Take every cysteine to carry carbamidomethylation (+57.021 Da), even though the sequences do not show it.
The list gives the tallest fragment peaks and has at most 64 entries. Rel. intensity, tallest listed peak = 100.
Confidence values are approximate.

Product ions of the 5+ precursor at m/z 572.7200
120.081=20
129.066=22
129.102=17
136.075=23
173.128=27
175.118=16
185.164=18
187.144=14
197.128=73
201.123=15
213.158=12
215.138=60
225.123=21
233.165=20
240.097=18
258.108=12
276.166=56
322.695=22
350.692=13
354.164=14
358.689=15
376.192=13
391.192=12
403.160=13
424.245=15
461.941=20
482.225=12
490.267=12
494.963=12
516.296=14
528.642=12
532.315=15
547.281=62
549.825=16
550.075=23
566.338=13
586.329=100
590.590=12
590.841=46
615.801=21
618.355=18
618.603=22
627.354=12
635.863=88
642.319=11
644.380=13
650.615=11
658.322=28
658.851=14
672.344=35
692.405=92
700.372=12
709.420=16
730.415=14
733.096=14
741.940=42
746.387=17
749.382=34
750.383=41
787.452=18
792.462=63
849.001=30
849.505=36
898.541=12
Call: EIEQYASNKVITVLVGNKIDLAERR picked at isotope +1 - good, 90%
Mods: none | Formula: C125H212N36O40 | Theoretical neutral mass: 2857.5662 Da | Matched intensity: 51% | Protein: Ras-related protein Rab-30 (RAB30, Q15771) | Location: 106-130 | Taxon: Homo sapiens | Order taken from the database: E1-K9, G16-D20, L21-R24
Interpreted peaks: Y immonium (136.075) | internal TV-CO (173.128) | y1 (175.118) | internal VI-CO (185.164) | internal TV (201.123) | internal VI (213.158) | a2 (215.138) | b2-H2O (225.123) | internal EQ-H2O (240.097) | internal EQ (258.108) | y5++ (322.695) | b3-H2O (354.164) | y11+++ (424.245) | y12+++ (461.941) | b4-H2O (482.225) | y13+++ (494.963) | y14+++ (528.642) | y15+++ (566.338) | y10++ (586.329) | y5-NH3 (627.354) | y11++ (635.863) | y5 (644.380) | y12++ (692.405) | y13++ (741.940) | y14++ (792.462) | y15++ (849.001) | y15++ isotope (849.505) | y16++ (898.541)

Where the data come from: The sample analysed here came from Homo sapiens. Enzyme: trypsin. The experiment used HCD for fragmentation.